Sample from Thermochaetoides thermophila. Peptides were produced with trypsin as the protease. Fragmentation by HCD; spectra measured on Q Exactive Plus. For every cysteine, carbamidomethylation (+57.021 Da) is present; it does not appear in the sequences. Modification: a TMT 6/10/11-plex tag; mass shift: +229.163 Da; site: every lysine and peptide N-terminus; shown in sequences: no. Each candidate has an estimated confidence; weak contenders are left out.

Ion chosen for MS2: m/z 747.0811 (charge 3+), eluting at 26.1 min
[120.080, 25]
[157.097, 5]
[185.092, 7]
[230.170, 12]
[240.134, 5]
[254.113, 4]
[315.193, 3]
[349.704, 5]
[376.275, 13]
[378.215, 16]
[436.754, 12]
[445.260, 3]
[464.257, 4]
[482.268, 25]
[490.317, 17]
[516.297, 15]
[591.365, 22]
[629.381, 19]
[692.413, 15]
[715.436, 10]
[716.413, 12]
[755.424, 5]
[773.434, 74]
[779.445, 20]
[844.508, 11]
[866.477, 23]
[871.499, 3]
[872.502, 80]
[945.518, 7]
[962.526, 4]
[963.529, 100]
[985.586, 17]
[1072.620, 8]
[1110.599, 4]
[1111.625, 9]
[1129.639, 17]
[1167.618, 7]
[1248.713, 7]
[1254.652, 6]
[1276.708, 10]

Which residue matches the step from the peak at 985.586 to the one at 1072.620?
The residue matching the gap of 87.034 is serine (S), residue mass 87.032.

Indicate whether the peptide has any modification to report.
No, nothing to report.

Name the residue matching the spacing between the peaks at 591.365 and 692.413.
gap=101.048; residue=threonine (T); residue mass=101.048

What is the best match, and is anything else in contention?
NTALSGVISGFPSSTTNK
Confidence: 99%

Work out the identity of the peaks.
376.275 is y1; 490.317 is y2; 591.365 is y3; 692.413 is y4; 779.445 is y5; 866.477 is y6; 963.529 is y7; 482.268 is y7 2+; 1110.599 is y8; 1167.618 is y9; 1254.652 is y10; 445.260 is b2; 516.297 is b3; 629.381 is b4; 716.413 is b5; 773.434 is b6; 872.502 is b7; 985.586 is b8; 1072.620 is b9; 1129.639 is b10; 1276.708 is b11; 945.518 is y7-H2O; 755.424 is b6-H2O; 1111.625 is b10-H2O; 844.508 is a7; 1248.713 is a11; 157.097 is GV internal; 185.092 is PS internal; 120.080 is F immonium; 230.170 is tag ion